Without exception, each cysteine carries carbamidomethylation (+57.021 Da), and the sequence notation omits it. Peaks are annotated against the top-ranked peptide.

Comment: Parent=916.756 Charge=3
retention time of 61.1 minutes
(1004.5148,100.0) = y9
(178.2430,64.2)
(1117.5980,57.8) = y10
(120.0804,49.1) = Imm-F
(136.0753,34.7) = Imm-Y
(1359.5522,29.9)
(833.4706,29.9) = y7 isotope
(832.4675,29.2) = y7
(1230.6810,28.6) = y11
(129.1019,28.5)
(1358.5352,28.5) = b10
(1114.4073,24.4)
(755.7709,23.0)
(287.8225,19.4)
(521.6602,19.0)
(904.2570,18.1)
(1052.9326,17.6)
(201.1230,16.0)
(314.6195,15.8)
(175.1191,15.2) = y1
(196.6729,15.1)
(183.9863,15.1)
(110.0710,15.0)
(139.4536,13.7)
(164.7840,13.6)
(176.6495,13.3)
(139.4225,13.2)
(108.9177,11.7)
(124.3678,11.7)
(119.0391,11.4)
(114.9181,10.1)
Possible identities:
#1 FYDEQRCDMLCILGDILNYGPR 90%
Molecular formula: C119H182N32O37S3
Order not shown by the fragments: F1-L10, G14-D15, I16-P21

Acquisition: In terms of species, the sample is from Prevotella intermedia ATCC 25611 = DSM 20706. Recorded for this sample: strain: ATCC 25611; medium: brain-heart infusion and tryptic soy broth with hemin, vitamin K and cysteine; time: 24 h growth. The enzyme used for digestion was trypsin. What were the spectra measured on? Orbitrap Fusion Lumos.